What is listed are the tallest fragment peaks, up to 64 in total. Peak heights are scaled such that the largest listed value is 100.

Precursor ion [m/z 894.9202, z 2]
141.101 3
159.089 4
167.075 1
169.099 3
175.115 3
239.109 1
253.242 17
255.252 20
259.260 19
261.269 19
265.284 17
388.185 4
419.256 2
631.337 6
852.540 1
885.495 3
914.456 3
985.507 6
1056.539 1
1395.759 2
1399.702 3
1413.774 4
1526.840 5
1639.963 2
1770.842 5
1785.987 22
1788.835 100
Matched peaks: precursor 1788.835
Matches: {"(tmtpro)-MEQAVENFNC(cam)SR": "low, 60%", "none of these": "low, 40%"}

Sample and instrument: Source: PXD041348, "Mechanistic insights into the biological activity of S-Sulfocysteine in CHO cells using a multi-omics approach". Sample origin: Cricetulus griseus. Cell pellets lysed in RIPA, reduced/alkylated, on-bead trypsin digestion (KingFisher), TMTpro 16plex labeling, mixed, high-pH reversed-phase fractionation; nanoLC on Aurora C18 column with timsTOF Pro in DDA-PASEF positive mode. Digestion enzyme: trypsin. Data were collected on timsTOF Pro.